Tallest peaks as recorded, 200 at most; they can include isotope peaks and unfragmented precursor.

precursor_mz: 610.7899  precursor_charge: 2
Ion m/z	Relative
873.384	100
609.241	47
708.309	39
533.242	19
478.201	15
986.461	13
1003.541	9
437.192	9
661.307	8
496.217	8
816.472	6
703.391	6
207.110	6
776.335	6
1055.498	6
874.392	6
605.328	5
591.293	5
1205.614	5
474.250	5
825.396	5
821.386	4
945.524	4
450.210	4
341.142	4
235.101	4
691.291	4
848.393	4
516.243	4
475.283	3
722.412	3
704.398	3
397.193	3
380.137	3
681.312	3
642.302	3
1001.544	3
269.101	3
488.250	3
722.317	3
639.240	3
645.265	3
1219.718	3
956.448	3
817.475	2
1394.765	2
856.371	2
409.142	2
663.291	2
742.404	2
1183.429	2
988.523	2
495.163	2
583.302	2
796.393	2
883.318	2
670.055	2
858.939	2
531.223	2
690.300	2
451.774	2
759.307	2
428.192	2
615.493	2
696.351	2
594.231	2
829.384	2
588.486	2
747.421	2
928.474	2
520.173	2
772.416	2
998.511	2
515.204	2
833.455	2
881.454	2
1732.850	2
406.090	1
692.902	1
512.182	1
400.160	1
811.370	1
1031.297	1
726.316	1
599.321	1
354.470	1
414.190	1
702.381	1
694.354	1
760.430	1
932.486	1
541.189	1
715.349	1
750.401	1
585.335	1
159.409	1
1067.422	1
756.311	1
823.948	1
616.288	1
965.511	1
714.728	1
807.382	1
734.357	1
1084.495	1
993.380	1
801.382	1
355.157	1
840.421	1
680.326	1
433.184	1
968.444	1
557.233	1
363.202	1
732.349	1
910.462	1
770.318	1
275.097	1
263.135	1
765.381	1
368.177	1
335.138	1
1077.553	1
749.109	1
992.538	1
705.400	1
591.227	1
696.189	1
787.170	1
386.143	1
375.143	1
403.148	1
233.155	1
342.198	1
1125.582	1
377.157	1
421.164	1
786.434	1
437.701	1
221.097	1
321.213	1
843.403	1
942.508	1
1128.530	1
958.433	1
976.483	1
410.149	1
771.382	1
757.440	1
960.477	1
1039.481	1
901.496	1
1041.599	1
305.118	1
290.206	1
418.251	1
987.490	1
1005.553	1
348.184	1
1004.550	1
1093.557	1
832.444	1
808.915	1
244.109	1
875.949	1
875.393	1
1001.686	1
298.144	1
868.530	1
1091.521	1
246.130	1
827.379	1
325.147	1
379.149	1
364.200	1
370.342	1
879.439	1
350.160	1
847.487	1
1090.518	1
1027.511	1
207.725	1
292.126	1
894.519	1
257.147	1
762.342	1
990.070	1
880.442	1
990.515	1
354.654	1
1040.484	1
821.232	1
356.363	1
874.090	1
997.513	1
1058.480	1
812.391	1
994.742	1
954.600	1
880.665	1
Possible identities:
  SFIPDQHMVF [0.99]
Modified residues: none; Calculated mass: 1219.5696 Da; Mass error: -3.5 ppm; Share of listed intensity explained: 53%; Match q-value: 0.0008; From protein: Autophagy-related protein 9A (ATG9A, Q7Z3C6); Protein's organism: Homo sapiens; Measured neutral mass: 1219.565 Da; Order not shown by the fragments: S1-F2
Assigned peaks: 533.242 y4, 661.307 y5, 776.335 y6, 873.384 y7, 437.192 y7++, 986.461 y8, 235.101 b2, 348.184 b3, 825.396 b7, 956.448 b8, 1055.498 b9, 759.307 y6-NH3, 856.371 y7-NH3, 428.192 y7-H2O++, 968.444 y8-H2O, 807.382 b7-H2O, 207.110 a2, 269.101 int HM, 341.142 int PDQ, 368.177 int HMV, 478.201 int PDQH, 512.182 int DQHM, 609.241 int PDQHM, 708.309 int PDQHMV, 437.701 y7++ isotope, 874.392 y7 isotope, 875.393 y7 2nd isotope

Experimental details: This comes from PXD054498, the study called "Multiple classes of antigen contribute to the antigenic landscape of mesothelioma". Taxonomy: Homo sapiens. Experimental condition: material: pleural effusion cells; clinical group: epithelioid malignant pleural mesothelioma; extract: HLA class I peptides (W6/32 immunoprecipitation). These are peptides measured without any protease digest. MS instrument: Bruker Daltonics timsTOF series.